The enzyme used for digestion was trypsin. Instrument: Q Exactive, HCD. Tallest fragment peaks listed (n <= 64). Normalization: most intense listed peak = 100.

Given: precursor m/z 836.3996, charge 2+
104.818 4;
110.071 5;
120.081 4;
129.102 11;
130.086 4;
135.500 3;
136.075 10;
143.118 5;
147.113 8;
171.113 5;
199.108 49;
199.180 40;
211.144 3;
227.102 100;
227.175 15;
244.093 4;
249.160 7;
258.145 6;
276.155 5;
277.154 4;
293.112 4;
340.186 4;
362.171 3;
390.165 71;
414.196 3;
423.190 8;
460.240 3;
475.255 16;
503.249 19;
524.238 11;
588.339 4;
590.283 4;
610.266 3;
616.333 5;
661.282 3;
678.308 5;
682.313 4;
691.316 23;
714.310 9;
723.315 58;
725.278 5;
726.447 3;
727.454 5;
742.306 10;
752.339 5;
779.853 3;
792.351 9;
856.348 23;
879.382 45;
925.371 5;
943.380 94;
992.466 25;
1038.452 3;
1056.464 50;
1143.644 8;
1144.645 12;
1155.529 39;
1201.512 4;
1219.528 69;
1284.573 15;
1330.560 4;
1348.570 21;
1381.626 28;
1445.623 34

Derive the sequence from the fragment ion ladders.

A precursor at m/z 836.3996 with charge 2+ means a neutral mass of 1670.785 Da.

Take water plus a proton (19.018) as the start and read the y series from the C-terminus:
y1 147.113: +128.095 = K
y2 276.155: +129.042 = E
y3 423.190: +147.035 = M(+15.99)
y4 524.238: +101.048 = T
y? 742.306: +218.068 = a gap consistent with A + M(+15.99), or M + S
y? 856.348: +114.042 = N
y? 943.380: +87.032 = S
y? 1056.464: +113.084 = L/I
y? 1219.528: +163.064 = Y
y? 1348.570: +129.042 = E
y? 1445.623: +97.053 = P
Delta (MH+ - last y): 226.17 = a gap consistent with L/I + L/I

b ions: N-terminus first, starting mass one proton (1.007):
b2 227.175: +226.168 = a gap consistent with L/I + L/I
b? 616.333: +389.158 = a stretch of undetermined residues

That gives {226.168}PEYLSN{218.068}TM[+15.9949]EK; these steps do not settle the rest. Mass does not tell L from I, so L stands for either.

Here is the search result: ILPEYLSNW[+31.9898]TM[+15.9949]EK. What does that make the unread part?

IL accounts for the 226.168 gap (calc. 226.168).
W[+31.9898] accounts for the 218.068 gap (calc. 218.069).
Peptide mass: 1670.786 Da (calculated).

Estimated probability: 90%
Ion assignments: y1 147.113; y2 276.155; y3 423.190; y4 524.238; y5 742.306; y6 856.348; y7 943.380; y8 1056.464; y9 1219.528; y9^2 610.266; y10 1348.570; y11 1445.623; y11^2 723.315; y12^2 779.853; b2 227.175; b5 616.333; y1-H2O 129.102; y1-NH3 130.086; y2-H2O 258.145; y4-CH4SO 460.240; y5-CH4SO 678.308; y5-NH3 725.278; y6-CH4SO 792.351; y7-CH4SO 879.382; y7-H2O 925.371; y8-CH4SO 992.466; y8-H2O 1038.452; y9-CH4SO 1155.529; y9-H2O 1201.512; y10-CH4SO 1284.573; y10-H2O 1330.560; y11-CH4SO 1381.626; y11-CH4SO^2 691.316; y11-H2O^2 714.310; a2 199.180; a5 588.339; internal-PE-CO 199.108; internal-LP 211.144; internal-PE 227.102; internal-YL-CO 249.160; internal-YL 277.154; internal-EY 293.112; internal-LPE 340.186; internal-PEY 390.165; internal-LPEY 503.249; internal-PEYLS 590.283; imm(Y) 136.075